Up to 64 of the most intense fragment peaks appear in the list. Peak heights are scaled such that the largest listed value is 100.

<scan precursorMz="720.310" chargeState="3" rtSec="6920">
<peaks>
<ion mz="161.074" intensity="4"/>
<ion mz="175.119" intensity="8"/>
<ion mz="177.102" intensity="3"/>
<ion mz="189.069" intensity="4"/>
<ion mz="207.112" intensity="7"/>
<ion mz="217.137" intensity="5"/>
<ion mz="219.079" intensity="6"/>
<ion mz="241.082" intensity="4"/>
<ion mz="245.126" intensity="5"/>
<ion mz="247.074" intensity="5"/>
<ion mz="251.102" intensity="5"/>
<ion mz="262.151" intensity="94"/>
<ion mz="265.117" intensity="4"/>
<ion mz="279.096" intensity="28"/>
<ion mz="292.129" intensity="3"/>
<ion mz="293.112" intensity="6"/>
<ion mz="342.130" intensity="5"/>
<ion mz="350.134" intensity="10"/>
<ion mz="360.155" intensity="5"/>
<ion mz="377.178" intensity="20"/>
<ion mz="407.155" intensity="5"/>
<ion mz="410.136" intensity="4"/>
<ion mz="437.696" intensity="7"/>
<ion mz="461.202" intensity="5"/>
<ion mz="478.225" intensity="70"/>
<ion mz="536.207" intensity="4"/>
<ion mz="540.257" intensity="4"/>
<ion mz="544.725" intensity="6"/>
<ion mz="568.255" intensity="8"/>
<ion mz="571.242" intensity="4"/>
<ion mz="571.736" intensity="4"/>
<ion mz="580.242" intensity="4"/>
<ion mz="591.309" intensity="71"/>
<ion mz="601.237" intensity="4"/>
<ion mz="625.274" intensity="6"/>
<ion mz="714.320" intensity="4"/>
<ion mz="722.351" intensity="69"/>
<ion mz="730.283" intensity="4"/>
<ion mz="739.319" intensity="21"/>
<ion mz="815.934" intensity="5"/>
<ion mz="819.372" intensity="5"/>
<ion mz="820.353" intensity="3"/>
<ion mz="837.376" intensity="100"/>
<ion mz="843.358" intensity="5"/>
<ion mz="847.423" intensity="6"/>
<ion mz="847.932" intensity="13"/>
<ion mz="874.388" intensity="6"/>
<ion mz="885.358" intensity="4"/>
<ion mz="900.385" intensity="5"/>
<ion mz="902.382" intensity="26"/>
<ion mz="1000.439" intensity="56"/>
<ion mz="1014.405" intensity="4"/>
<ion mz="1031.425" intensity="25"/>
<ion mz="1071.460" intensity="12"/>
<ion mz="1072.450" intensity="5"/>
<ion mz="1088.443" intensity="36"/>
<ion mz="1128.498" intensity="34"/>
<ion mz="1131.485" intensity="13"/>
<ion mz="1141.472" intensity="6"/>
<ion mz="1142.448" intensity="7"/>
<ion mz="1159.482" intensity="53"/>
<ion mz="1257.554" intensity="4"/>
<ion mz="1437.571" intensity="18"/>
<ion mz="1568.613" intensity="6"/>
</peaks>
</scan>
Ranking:
* GMIEHGNYEGAYDMLTDSR, almost certain
PTMs: none
Chemical formula: C90H135N25O33S2
Calculated monoisotopic mass: 2157.9096 Da
Intensity explained: 90%
Cleavages seen: 15 of 18
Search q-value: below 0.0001
Source protein: Uncharacterized protein aq_2175 (aq_2175, O67924)
Residues: 186-204
Taxon: Aquifex aeolicus
Peak annotations:
161.074  a2
175.119  y1
189.069  b2
219.079  int. DM-CO
245.126  y2-NH3
247.074  int. DM
251.102  int. YD-CO
262.151  y2
265.117  int. YE-CO
279.096  int. YD
292.129  int. GAY
293.112  int. YE
350.134  int. YEG
360.155  y3-NH3
377.178  y3
407.155  int. NYE
410.136  int. YDM
461.202  y4-NH3
478.225  y4
540.257  a5
544.725  b10++
568.255  b5
571.242  b11-H2O++
571.736  b11-NH3++
580.242  b11++
591.309  y5
625.274  b6
722.351  y6
739.319  b7
819.372  y7-H2O
820.353  y7-NH3
837.376  y7
874.388  a8
885.358  b8-NH3
902.382  b8
1000.439  y8
1014.405  b9-NH3
1031.425  b9
1088.443  b10
1128.498  y10
1131.485  a11
1141.472  b11-H2O
1142.448  b11-NH3
1159.482  b11
1437.571  b13
1568.613  b14

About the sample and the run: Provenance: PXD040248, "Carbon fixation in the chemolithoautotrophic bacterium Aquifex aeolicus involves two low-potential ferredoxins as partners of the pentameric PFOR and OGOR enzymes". Source species: Aquifex aeolicus. Recorded for this sample: strain: VF5; material: cells; medium: SME mineral medium with thiosulfate under H2/CO2; time: late exponential phase; extract: total protein extract (5% SDS), S-Trap digestion. The digestion used trypsin. Instrument used: Q Exactive. Fragmentation used: HCD.